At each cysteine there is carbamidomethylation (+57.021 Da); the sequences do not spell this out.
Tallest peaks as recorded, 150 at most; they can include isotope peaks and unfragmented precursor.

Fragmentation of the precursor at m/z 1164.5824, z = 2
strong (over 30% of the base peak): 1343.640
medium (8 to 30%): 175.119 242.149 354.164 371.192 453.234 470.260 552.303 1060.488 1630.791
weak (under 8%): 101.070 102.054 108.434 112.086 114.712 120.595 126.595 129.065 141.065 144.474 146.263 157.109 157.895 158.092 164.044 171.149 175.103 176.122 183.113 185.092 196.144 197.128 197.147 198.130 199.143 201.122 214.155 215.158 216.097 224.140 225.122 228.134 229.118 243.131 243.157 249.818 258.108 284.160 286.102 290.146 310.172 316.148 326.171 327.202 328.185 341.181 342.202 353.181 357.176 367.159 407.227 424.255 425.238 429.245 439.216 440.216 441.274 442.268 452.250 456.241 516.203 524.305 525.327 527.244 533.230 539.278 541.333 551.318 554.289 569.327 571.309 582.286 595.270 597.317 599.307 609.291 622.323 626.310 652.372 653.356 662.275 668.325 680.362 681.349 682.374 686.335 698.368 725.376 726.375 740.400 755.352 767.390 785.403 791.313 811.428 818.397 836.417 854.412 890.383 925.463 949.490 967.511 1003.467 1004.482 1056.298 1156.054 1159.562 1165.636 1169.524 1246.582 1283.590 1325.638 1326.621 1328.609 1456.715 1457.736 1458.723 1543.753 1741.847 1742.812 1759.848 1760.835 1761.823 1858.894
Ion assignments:
ion	m/z
y1 +R	175.119
y2 +D	290.146
y4 +NE	533.230
y5 +E	662.275
y6 +E	791.313
y7 +V	890.383
y8 +L	1003.467
y9 +G	1060.488
y10 +V	1159.562
y11 +S	1246.582
y12 +P	1343.640
y13 +I	1456.715
y14 +S	1543.753
y15 +S	1630.791
y16 +E	1759.848
y17 +V	1858.894
b2 +QL	242.149
b3 +E	371.192
b4 +V	470.260
b5 +V	569.327
b6 +E	698.368
b7 +S	785.403
y1-H2O	157.109
y1-NH3	158.092
y4-NH3	516.203
y12-H2O	1325.638
y12-NH3	1326.621
y16-NH3	1742.812
b2-H2O	224.140
b2-NH3	225.122
b3-H2O	353.181
b3-NH3	354.164
b4-H2O	452.250
b4-NH3	453.234
b5-H2O	551.318
b5-NH3	552.303
b6-H2O	680.362
b6-NH3	681.349
b7-H2O	767.390
b9-H2O	967.511
a1	101.070
a2	214.155
a4	442.268
a5	541.333
parent-NH3 2+	1156.054
int VV-CO	171.149
int SI-H2O	183.113
int PS	185.092
int VV	199.143
int SI	201.122
int EV	229.118
int LE	243.131
int PSV	284.160
int VES	316.148
int EVV	328.185
int PSVG	341.181
int LEV	342.202
Imm-E	102.054
Imm-R-NH3	112.086
y1 M+1	176.122
a2 M+1	215.158
Call: QLEVVESSIPSVGLVEENEDR, 0.99
Modified residues: none; Theoretical neutral mass: 2327.1492 Da; Mass error: +0.4 ppm; Bond coverage: 18 of 20; Observed mass: 2327.150 Da; Residues whose order the peaks leave open: Q1-L2, N18-E19

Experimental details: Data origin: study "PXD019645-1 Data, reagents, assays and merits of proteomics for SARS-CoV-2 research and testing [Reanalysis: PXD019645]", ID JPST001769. Proteolytic enzyme: trypsin. The data come from Orbitrap Fusion Lumos.